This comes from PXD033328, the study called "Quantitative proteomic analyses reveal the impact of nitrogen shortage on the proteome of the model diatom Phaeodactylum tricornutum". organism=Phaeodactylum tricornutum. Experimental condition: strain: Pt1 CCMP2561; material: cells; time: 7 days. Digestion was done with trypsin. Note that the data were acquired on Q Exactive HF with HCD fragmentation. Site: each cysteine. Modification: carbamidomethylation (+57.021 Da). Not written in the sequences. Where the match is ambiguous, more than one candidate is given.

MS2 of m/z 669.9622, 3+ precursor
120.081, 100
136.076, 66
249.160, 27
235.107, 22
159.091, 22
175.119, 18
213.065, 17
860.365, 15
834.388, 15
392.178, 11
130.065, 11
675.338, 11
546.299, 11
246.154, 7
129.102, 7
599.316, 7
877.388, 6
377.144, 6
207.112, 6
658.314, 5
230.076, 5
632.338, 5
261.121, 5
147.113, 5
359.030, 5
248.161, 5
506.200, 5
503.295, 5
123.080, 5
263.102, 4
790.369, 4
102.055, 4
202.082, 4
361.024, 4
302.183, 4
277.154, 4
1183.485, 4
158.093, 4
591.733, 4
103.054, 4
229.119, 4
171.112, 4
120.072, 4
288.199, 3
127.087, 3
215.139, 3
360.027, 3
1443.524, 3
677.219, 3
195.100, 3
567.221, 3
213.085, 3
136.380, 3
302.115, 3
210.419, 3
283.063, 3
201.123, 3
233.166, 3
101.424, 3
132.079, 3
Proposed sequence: YIDFGWDSFSDEEK[Carbamyl]AR - 90%
Mods: carbamylation on K14
Molecular formula: C90H122N22O31
Error: +0.1 ppm
Explained intensity: 67%
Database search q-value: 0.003
Protein: Protein fucoxanthin chlorophyll a/c protein (PTTT1_LOCUS16897, A0A8J9S4P9)
Protein positions: 152-167
Measured neutral mass: 2006.865 Da
Peak assignments: imm(E) 102.055, imm(F) 120.081, imm(Y) 136.076, y1-NH3 158.093, imm(W) 159.091, y1 175.119, int(ID-CO) 201.123, int(SF-CO) 207.112, int(ID) 229.119, int(SF) 235.107, y2 246.154, a2 249.160, int(DF) 263.102, b2 277.154, b3 392.178, int(DFGW) 506.200, y4 546.299, y5-NH3 658.314, y5 675.338, y6 790.369, y7-NH3 860.365, y7 877.388